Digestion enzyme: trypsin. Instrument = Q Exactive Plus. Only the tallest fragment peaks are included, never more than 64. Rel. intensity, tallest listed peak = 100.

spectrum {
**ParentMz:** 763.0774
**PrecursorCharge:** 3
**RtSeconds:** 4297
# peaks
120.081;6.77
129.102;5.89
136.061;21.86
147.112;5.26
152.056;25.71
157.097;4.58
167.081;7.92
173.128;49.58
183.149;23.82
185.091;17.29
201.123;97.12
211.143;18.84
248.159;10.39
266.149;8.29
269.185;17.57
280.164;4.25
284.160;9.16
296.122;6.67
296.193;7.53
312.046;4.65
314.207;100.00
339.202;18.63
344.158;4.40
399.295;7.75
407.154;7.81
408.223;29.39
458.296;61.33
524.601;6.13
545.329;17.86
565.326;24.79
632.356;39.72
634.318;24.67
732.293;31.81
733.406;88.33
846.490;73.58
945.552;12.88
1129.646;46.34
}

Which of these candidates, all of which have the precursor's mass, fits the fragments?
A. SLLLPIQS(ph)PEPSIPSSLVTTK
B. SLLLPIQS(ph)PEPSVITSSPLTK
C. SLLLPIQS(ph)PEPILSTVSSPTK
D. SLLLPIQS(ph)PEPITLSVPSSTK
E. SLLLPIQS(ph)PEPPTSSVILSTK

Choice B, SLLLPIQS(ph)PEPSVITSSPLTK. How many b and y ions does each candidate match? 7 for A, 12 for B, 6 for C, 6 for D and 6 for E.

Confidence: high
Peak assignments: 129.102 y1-H2O; 147.112 y1; 157.097 int(PS-CO); 167.081 int(PS-H2O); 173.128 a2; 183.149 int(LP-CO); 185.091 int(PS); 201.123 b2; 211.143 int(LP); 248.159 y2; 266.149 int(PSV-H2O); 284.160 int(PSV); 296.193 b3-H2O; 314.207 b3; 339.202 int(PIQ); 458.296 y4; 545.329 y5; 565.326 y11 2+; 632.356 y6; 732.293 int(PIQS(ph)PE); 733.406 y7; 846.490 y8; 945.552 y9; 1129.646 y11